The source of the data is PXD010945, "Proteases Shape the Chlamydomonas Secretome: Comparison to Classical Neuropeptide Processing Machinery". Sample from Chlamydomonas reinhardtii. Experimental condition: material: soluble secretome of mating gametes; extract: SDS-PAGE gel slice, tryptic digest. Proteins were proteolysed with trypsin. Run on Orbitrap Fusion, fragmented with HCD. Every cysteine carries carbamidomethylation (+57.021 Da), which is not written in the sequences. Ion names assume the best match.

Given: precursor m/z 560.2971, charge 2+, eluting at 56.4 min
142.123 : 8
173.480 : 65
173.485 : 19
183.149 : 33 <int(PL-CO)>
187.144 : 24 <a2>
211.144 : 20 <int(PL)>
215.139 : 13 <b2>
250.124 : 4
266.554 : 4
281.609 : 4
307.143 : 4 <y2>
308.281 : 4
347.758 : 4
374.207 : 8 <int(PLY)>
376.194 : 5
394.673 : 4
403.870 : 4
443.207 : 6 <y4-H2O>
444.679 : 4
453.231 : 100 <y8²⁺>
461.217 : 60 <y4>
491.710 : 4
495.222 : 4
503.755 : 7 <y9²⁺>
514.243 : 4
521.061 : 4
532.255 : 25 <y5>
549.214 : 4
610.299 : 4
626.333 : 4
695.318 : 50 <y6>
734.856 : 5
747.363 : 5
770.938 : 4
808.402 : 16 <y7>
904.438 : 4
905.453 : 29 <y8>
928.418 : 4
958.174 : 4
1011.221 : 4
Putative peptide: ITPLYAPGCK, probability 0.99
Molecular formula: C51H82N12O14S; Share of listed intensity explained: 68%; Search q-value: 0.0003; Protein match: Galactose oxidase (CHLRE_16g685500v5, A0A2K3CUS2); Residues: 59-68; Measured neutral mass: 1118.580 Da; Order not fixed by the main ion series: P7-G8, C9-K10